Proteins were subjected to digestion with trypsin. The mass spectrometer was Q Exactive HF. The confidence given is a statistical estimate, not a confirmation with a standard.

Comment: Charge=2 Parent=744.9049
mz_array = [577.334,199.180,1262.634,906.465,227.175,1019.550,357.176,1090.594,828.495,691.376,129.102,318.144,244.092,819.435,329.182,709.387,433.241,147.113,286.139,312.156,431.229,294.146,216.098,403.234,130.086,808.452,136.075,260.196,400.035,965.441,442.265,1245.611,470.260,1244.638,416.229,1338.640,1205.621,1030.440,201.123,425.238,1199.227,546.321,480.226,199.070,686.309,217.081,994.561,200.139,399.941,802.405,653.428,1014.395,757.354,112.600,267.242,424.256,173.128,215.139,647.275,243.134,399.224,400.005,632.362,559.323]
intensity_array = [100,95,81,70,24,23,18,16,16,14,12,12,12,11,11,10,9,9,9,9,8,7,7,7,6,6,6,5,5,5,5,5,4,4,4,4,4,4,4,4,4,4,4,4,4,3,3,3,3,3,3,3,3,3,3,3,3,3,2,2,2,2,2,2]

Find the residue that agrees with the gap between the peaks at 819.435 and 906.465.
The residue matching the gap of 87.030 is serine (S), residue mass 87.032.

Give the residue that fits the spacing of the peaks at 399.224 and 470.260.
The residue mass of alanine (A) is 71.037, which matches the gap of 71.036.

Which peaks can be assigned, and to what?
147.113 is y1 +K; 260.196 is y2 +L; 577.334 is y5 +PGY; 691.376 is y6 +N; 819.435 is y7 +Q; 906.465 is y8 +S; 1019.550 is y9 +L; 1090.594 is y10 +A; 1205.621 is y11 +D; 1262.634 is y12 +G; 227.175 is b2 +LI; 399.224 is b4 +GD; 470.260 is b5 +A; 129.102 is y1-H2O; 130.086 is y1-NH3; 802.405 is y7-NH3; 1245.611 is y12-NH3; 199.180 is a2; 442.265 is a5; 173.128 is int. LS-CO; 201.123 is int. LS; 216.098 is int. SQ; 244.092 is int. GDA; 286.139 is int. IGD; 318.144 is int. PGY; 329.182 is int. LSQ; 357.176 is int. IGDA; 431.229 is int. PGYL; 136.075 is immonium Y

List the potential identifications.
1) LIGDALSQNPGYLK (0.99)
Further peaks fit a co-eluting peptide: LIVDEPVKDDNSVVYLSQAK (3+), giving 433.241 is y4; 546.321 is y5; 709.387 is y6; 808.452 is y7; 994.561 is y9